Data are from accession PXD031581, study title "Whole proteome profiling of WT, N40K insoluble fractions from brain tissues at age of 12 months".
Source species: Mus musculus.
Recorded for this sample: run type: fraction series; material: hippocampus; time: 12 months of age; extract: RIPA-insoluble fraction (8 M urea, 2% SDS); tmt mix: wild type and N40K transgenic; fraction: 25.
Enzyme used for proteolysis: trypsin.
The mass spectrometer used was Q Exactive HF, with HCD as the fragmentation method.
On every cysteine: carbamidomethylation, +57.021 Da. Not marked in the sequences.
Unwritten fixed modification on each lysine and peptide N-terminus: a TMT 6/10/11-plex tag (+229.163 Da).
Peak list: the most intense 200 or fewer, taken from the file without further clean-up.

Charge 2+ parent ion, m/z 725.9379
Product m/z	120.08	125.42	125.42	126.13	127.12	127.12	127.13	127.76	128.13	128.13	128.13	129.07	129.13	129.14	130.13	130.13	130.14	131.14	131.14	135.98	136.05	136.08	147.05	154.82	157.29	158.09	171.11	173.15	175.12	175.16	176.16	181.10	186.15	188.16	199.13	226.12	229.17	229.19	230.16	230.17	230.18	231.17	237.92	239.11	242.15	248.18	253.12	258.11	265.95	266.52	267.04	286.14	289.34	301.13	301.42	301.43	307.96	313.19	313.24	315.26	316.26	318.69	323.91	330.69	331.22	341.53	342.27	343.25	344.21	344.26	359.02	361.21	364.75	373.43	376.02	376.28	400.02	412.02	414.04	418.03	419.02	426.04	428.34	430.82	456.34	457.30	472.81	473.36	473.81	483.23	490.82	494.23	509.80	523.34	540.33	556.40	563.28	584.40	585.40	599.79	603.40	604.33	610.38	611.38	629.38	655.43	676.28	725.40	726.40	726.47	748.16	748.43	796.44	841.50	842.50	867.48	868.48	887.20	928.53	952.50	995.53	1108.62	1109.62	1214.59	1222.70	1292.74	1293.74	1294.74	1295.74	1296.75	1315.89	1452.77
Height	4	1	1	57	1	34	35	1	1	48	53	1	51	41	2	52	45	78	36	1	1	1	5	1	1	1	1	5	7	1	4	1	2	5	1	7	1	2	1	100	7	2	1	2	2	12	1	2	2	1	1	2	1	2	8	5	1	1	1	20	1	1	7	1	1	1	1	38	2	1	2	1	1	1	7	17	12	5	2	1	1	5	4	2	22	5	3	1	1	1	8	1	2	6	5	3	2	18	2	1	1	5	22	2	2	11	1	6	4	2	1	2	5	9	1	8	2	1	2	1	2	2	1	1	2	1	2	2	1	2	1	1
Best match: LLQAADSFK - almost certain
Chemical formula: C61[13C]8H113N13[15N]2O18 | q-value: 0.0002 | Taxon: Mus musculus | Residues the ladder does not order: A5-D6
What each peak is: 376.28 [y1], 523.34 [y2], 610.38 [y3], 796.44 [y5], 867.48 [y6], 995.53 [y7], 1108.62 [y8], 343.25 [b1], 456.34 [b2], 584.40 [b3], 655.43 [b4], 841.50 [b6], 928.53 [b7], 315.26 [a1], 428.34 [a2], 556.40 [a3], 258.11 [internal AAD], 313.19 [internal LQA], 120.08 [immonium F], 230.17 [cleaved tag], 126.13 [reporter ion], 127.12 [reporter ion], 127.12 [reporter ion], 127.13 [reporter ion], 128.13 [reporter ion], 128.13 [reporter ion], 128.13 [reporter ion], 129.13 [reporter ion], 129.14 [reporter ion], 130.13 [reporter ion], 130.13 [reporter ion], 130.14 [reporter ion], 131.14 [reporter ion], 131.14 [reporter ion], 231.17 [cleaved tag isotope], 316.26 [a1 isotope], 344.26 [b1 isotope], 585.40 [b3 isotope], 611.38 [y3 isotope], 842.50 [b6 isotope], 868.48 [y6 isotope], 1109.62 [y8 isotope]